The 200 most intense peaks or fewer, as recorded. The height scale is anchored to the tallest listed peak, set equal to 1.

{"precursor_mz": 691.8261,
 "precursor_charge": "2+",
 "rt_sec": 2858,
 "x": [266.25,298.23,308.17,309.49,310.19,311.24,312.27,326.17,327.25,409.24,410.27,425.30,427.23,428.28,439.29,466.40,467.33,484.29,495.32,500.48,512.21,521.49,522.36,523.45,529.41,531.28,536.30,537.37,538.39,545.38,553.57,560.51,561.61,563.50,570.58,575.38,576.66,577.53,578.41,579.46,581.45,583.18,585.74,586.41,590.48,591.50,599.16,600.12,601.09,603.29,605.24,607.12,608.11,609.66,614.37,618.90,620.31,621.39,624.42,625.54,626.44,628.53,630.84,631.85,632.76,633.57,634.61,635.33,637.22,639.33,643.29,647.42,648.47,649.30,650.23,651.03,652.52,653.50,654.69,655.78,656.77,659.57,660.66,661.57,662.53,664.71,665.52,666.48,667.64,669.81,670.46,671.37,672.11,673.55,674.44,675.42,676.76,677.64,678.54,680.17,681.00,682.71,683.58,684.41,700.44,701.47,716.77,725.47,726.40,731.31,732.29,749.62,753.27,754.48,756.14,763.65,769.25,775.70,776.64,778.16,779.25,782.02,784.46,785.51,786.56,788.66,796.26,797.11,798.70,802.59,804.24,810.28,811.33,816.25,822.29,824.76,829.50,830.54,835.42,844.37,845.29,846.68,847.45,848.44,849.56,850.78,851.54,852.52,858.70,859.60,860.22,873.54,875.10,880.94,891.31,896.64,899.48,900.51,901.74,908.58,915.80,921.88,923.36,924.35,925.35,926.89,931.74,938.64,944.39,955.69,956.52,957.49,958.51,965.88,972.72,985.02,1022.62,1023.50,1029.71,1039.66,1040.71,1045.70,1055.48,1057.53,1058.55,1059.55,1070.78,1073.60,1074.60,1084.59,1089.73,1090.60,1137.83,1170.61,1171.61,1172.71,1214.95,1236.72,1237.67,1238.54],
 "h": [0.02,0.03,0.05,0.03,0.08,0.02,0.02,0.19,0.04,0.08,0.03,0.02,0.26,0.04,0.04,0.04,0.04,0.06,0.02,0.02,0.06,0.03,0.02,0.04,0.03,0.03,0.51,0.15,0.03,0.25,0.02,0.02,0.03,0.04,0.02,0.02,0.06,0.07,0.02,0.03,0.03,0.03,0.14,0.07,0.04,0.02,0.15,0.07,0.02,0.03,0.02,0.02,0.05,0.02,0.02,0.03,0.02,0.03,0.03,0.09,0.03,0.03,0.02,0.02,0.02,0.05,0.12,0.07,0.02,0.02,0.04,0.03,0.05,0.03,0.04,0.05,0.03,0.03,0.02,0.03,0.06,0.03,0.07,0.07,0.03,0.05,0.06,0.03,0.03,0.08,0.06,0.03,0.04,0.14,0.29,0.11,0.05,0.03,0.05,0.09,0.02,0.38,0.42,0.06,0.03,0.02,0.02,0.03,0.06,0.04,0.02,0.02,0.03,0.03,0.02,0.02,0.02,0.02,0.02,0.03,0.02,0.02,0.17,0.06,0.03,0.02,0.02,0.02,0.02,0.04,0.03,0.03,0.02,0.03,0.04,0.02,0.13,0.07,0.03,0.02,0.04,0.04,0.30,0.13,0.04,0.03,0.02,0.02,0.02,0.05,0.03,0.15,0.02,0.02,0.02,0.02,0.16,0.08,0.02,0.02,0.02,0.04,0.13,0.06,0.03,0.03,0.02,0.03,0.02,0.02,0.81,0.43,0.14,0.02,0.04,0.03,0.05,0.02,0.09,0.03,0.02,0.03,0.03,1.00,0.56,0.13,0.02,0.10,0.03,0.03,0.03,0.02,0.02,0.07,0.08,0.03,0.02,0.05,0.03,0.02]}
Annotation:
- 1057.53: y9
- 956.52: y8
- 1058.55: y9+i
- 536.30: y4
- 957.49: y8+i
- 682.71: precursor-H2O²⁺
- 847.45: b8
- 427.23: b4
- 326.17: b3
- 784.46: y6
- 899.48: y7
- 537.37: y4+i
- 585.74: y10²⁺
- 848.44: b8+i
- 829.50: b8-H2O
- 634.61: y11²⁺
- 1073.60: b10
- 625.54: y11-H2O²⁺
- 900.51: y7+i
- 409.24: b4-H2O
- 310.19: y2
- 830.54: b8-H2O+i
- 1170.61: y10
- 785.51: y6+i
- 484.29: b5
- 308.17: b3-H2O
- 428.28: b4+i
- 439.29: y3
- 1074.60: b10+i
- 298.23: a3
- 700.44: b7
- 410.27: b4-H2O+i
- 1055.48: b10-H2O
- 944.39: b9
Candidate peptides:
1) DPITGDTFPEYK - 99%
Modified residues: none | Elemental formula: C63H91N13O22 | Monoisotopic mass: 1381.6402 Da | Precursor error: -1.8 ppm | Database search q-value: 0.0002 | Precursor neutral mass: 1381.638 Da

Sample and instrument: Digestion protease: trypsin. Instrument and fragmentation method: LTQ Orbitrap Velos, CID. The fragment scans are low resolution (about ±0.5 m/z).